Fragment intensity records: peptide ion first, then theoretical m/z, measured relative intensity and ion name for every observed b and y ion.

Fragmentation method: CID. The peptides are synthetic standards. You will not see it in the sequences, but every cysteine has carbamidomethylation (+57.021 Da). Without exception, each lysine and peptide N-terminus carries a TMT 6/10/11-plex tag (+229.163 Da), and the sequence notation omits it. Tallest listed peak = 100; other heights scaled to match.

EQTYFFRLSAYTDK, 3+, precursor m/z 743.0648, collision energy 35
productMz = 359.213; I = 6.0; id = b1
productMz = 376.276; I = 32.0; id = y1
productMz = 487.271; I = 4.0; id = b2
productMz = 491.303; I = 5.0; id = y2
productMz = 588.319; I = 5.0; id = b3
productMz = 591.838; I = 1.0; id = y8^2
productMz = 592.350; I = 12.0; id = y3
productMz = 601.314; I = 14.0; id = b7^2
productMz = 657.856; I = 2.0; id = b8^2
productMz = 665.372; I = 3.0; id = y9^2
productMz = 701.372; I = 5.0; id = b9^2
productMz = 751.382; I = 8.0; id = b4
productMz = 755.414; I = 10.0; id = y4
productMz = 818.422; I = 6.0; id = b11^2
productMz = 820.438; I = 6.0; id = y11^2
productMz = 826.451; I = 9.0; id = y5
productMz = 868.946; I = 3.0; id = b12^2
productMz = 870.962; I = 7.0; id = y12^2
productMz = 898.451; I = 14.0; id = b5
productMz = 913.483; I = 12.0; id = y6
productMz = 926.459; I = 100.0; id = b13^2
productMz = 934.991; I = 27.0; id = y13^2
productMz = 1026.567; I = 22.0; id = y7
productMz = 1045.519; I = 5.0; id = b6
productMz = 1329.736; I = 2.0; id = y9

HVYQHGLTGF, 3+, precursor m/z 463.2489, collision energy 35
productMz = 166.086; I = 37.0; id = y1
productMz = 223.108; I = 31.0; id = y2
productMz = 233.652; I = 2.0; id = b2^2
productMz = 315.184; I = 6.0; id = b3^2
productMz = 324.155; I = 18.0; id = y3
productMz = 367.229; I = 16.0; id = b1
productMz = 379.213; I = 2.0; id = b4^2
productMz = 380.193; I = 5.0; id = y7^2
productMz = 437.239; I = 2.0; id = y4
productMz = 447.743; I = 56.0; id = b5^2
productMz = 466.298; I = 3.0; id = b2
productMz = 476.254; I = 33.0; id = b6^2
productMz = 494.261; I = 4.0; id = y5
productMz = 511.259; I = 6.0; id = y9^2
productMz = 532.796; I = 77.0; id = b7^2
productMz = 583.319; I = 83.0; id = b8^2
productMz = 611.830; I = 100.0; id = b9^2
productMz = 629.361; I = 4.0; id = b3
productMz = 631.320; I = 1.0; id = y6
productMz = 757.419; I = 5.0; id = b4
productMz = 759.378; I = 3.0; id = y7
productMz = 894.478; I = 1.0; id = b5
productMz = 922.442; I = 3.0; id = y8

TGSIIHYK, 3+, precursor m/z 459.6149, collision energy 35
productMz = 331.218; I = 2.0; id = b1
productMz = 338.703; I = 54.0; id = y3^2
productMz = 376.276; I = 39.0; id = y1
productMz = 388.239; I = 1.0; id = b2
productMz = 395.245; I = 6.0; id = y4^2
productMz = 419.753; I = 41.0; id = b6^2
productMz = 451.787; I = 12.0; id = y5^2
productMz = 475.271; I = 4.0; id = b3
productMz = 501.285; I = 19.0; id = b7^2
productMz = 523.813; I = 1.0; id = y7^2
productMz = 539.339; I = 100.0; id = y2
productMz = 588.355; I = 17.0; id = b4
productMz = 676.398; I = 32.0; id = y3
productMz = 701.440; I = 28.0; id = b5
productMz = 789.482; I = 3.0; id = y4
productMz = 838.498; I = 2.0; id = b6

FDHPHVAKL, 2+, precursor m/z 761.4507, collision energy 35
productMz = 377.239; I = 6.0; id = b1
productMz = 447.292; I = 2.0; id = y6^2
productMz = 489.360; I = 8.0; id = y2
productMz = 492.266; I = 100.0; id = b2
productMz = 515.822; I = 2.0; id = y7^2
productMz = 517.274; I = 1.0; id = b7^2
productMz = 560.397; I = 21.0; id = y3
productMz = 573.335; I = 1.0; id = y8^2
productMz = 629.324; I = 41.0; id = b3
productMz = 659.465; I = 14.0; id = y4
productMz = 695.903; I = 82.0; id = b8^2
productMz = 726.377; I = 3.0; id = b4
productMz = 796.524; I = 27.0; id = y5
productMz = 863.436; I = 7.0; id = b5
productMz = 893.577; I = 65.0; id = y6
productMz = 962.505; I = 10.0; id = b6
productMz = 1030.636; I = 38.0; id = y7
productMz = 1033.542; I = 6.0; id = b7
productMz = 1145.663; I = 5.0; id = y8

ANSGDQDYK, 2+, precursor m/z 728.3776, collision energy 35
productMz = 301.207; I = 8.0; id = b1
productMz = 376.276; I = 12.0; id = y1
productMz = 415.250; I = 6.0; id = b2
productMz = 502.282; I = 7.0; id = b3
productMz = 521.256; I = 3.0; id = y7^2
productMz = 539.339; I = 100.0; id = y2
productMz = 559.304; I = 3.0; id = b4
productMz = 578.278; I = 3.0; id = y8^2
productMz = 654.366; I = 8.0; id = y3
productMz = 674.331; I = 67.0; id = b5
productMz = 782.425; I = 39.0; id = y4
productMz = 802.389; I = 6.0; id = b6
productMz = 897.452; I = 2.0; id = y5
productMz = 917.416; I = 89.0; id = b7
productMz = 954.473; I = 6.0; id = y6
productMz = 1041.505; I = 8.0; id = y7
productMz = 1080.479; I = 6.0; id = b8
productMz = 1155.548; I = 10.0; id = y8

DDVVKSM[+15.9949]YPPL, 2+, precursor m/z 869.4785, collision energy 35
productMz = 326.207; I = 43.0; id = y3
productMz = 345.197; I = 8.0; id = b1
productMz = 460.224; I = 25.0; id = b2
productMz = 489.271; I = 4.0; id = y4
productMz = 508.313; I = 8.0; id = b5^2
productMz = 551.829; I = 9.0; id = b6^2
productMz = 559.292; I = 8.0; id = b3
productMz = 625.347; I = 26.0; id = b7^2
productMz = 658.361; I = 9.0; id = b4
productMz = 706.878; I = 100.0; id = b8^2
productMz = 723.338; I = 29.0; id = y6
productMz = 755.405; I = 30.0; id = b9^2
productMz = 803.931; I = 6.0; id = b10^2
productMz = 1015.619; I = 11.0; id = b5
productMz = 1080.596; I = 9.0; id = y7
productMz = 1102.651; I = 5.0; id = b6
productMz = 1179.665; I = 5.0; id = y8
productMz = 1249.686; I = 9.0; id = b7
productMz = 1278.733; I = 12.0; id = y9
productMz = 1393.760; I = 5.0; id = y10
productMz = 1412.750; I = 47.0; id = b8

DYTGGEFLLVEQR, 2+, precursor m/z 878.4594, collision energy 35
productMz = 303.178; I = 50.0; id = y2
productMz = 345.197; I = 66.0; id = b1
productMz = 432.220; I = 12.0; id = y3
productMz = 508.260; I = 33.0; id = b2
productMz = 531.289; I = 20.0; id = y4
productMz = 609.308; I = 34.0; id = b3
productMz = 644.373; I = 24.0; id = y5
productMz = 666.330; I = 22.0; id = b4
productMz = 706.364; I = 2.0; id = y12^2
productMz = 723.351; I = 24.0; id = b5
productMz = 757.457; I = 23.0; id = y6
productMz = 852.394; I = 100.0; id = b6
productMz = 904.525; I = 66.0; id = y7
productMz = 999.462; I = 99.0; id = b7
productMz = 1033.568; I = 11.0; id = y8
productMz = 1090.589; I = 26.0; id = y9
productMz = 1112.546; I = 100.0; id = b8
productMz = 1147.611; I = 81.0; id = y10
productMz = 1225.630; I = 85.0; id = b9
productMz = 1248.658; I = 71.0; id = y11
productMz = 1324.699; I = 59.0; id = b10
productMz = 1411.722; I = 83.0; id = y12
productMz = 1453.741; I = 73.0; id = b11
productMz = 1581.800; I = 18.0; id = b12

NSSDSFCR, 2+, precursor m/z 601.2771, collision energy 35
productMz = 175.119; I = 7.0; id = y1
productMz = 344.213; I = 4.0; id = b1
productMz = 386.158; I = 1.0; id = y6^2
productMz = 431.245; I = 4.0; id = b2
productMz = 482.218; I = 11.0; id = y3
productMz = 518.277; I = 4.0; id = b3
productMz = 569.250; I = 100.0; id = y4
productMz = 633.304; I = 66.0; id = b4
productMz = 684.277; I = 2.0; id = y5
productMz = 720.336; I = 9.0; id = b5
productMz = 771.309; I = 3.0; id = y6
productMz = 858.341; I = 6.0; id = y7
productMz = 867.405; I = 10.0; id = b6
productMz = 1027.435; I = 8.0; id = b7

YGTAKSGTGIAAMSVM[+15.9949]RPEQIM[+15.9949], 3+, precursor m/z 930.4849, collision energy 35
productMz = 612.853; I = 14.3; id = b8^2
productMz = 641.364; I = 28.6; id = b9^2
productMz = 698.325; I = 42.8; id = y12^2
productMz = 733.424; I = 85.7; id = b11^2
productMz = 768.943; I = 100.0; id = b12^2
productMz = 834.463; I = 57.1; id = b13^2
productMz = 877.979; I = 42.8; id = b14^2
productMz = 1001.031; I = 14.3; id = b16^2
productMz = 1079.082; I = 28.6; id = b17^2
productMz = 1122.528; I = 14.3; id = y9
productMz = 1224.699; I = 14.3; id = b8
productMz = 1253.569; I = 28.6; id = y10
productMz = 1256.159; I = 14.3; id = b20^2
productMz = 1312.701; I = 14.3; id = b21^2

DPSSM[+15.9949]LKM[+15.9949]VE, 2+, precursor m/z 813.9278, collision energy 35
productMz = 345.197; I = 100.0; id = b1
productMz = 617.349; I = 33.3; id = b7^2
productMz = 690.867; I = 33.3; id = b8^2
productMz = 740.401; I = 66.7; id = b9^2
productMz = 1282.658; I = 66.7; id = y9

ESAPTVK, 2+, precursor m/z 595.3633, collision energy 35
productMz = 337.226; I = 1.0; id = y4^2
productMz = 359.213; I = 27.0; id = b1
productMz = 376.276; I = 41.0; id = y1
productMz = 416.260; I = 1.0; id = y6^2
productMz = 446.245; I = 31.0; id = b2
productMz = 475.344; I = 11.0; id = y2
productMz = 517.282; I = 72.0; id = b3
productMz = 576.392; I = 10.0; id = y3
productMz = 614.335; I = 5.0; id = b4
productMz = 673.445; I = 100.0; id = y4
productMz = 715.382; I = 10.0; id = b5
productMz = 744.482; I = 19.0; id = y5
productMz = 814.451; I = 22.0; id = b6
productMz = 831.514; I = 42.0; id = y6